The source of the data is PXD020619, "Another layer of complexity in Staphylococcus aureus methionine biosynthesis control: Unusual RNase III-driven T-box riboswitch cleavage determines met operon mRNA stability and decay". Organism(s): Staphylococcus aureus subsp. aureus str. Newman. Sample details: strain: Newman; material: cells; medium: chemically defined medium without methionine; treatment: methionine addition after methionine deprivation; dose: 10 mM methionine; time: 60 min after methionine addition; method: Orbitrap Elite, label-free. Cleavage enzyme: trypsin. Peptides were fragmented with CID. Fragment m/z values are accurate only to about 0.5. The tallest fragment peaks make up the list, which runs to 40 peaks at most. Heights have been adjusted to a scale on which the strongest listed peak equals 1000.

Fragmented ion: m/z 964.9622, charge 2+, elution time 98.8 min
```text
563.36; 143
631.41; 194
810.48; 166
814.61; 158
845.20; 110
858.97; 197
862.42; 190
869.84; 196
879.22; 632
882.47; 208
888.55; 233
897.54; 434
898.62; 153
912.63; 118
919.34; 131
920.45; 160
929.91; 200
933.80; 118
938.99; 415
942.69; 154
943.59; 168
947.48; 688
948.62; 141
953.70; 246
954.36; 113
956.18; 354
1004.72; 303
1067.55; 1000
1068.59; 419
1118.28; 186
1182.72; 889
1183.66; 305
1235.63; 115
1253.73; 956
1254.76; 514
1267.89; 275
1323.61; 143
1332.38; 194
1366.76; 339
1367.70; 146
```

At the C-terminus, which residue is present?
Residue: lysine (K).

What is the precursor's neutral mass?
1927.910 Da, where the mass equals 2 times (m/z − 1.00728).

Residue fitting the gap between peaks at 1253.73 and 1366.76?
gap=113.03; residue=leucine or isoleucine (L/I); residue mass=113.08

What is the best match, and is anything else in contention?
{"GDENFIADGLSFEQMKK": "fairly confident"}

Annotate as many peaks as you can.
810.48 y6; 897.54 y7; 1067.55 y9; 1182.72 y10; 1253.73 y11; 1366.76 y12; 814.61 y14^2; 879.22 y15^2; 563.36 b5; 862.42 b8; 919.34 b9; 1235.63 y11-H2O; 956.18 precursor-H2O^2; 898.62 y7+i; 1068.59 y9+i; 1183.66 y10+i; 1254.76 y11+i; 1367.70 y12+i

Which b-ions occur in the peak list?
b5, b8 and b9.

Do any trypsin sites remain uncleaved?
Yes, 1: after K16.